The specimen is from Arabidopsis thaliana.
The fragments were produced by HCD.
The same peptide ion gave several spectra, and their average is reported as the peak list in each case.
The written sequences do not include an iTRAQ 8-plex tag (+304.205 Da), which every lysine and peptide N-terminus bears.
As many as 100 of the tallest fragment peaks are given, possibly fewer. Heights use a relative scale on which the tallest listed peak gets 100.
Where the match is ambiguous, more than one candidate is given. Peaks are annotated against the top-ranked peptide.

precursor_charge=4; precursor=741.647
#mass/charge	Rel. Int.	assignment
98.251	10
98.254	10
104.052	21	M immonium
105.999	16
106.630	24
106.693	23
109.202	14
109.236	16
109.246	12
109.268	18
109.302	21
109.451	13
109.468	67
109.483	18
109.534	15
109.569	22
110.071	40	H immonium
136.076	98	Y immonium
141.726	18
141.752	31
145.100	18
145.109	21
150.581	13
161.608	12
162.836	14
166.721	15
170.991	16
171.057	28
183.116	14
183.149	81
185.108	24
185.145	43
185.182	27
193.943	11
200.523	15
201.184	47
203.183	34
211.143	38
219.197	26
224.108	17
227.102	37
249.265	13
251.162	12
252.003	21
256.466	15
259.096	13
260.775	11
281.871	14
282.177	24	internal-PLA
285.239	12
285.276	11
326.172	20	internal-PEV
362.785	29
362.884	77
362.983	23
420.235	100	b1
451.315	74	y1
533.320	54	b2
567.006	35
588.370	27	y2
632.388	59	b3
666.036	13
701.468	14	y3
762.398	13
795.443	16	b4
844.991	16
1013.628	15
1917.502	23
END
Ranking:
1. DIVYMQSAEPLAGEEPEVLHK, probability 90%
Molecular formula: C118[13C]14H211N31[15N]2O41S
Calculated monoisotopic mass: 2962.5571 Da
Organism: Arabidopsis thaliana
Stretches of unproven order: M5-V18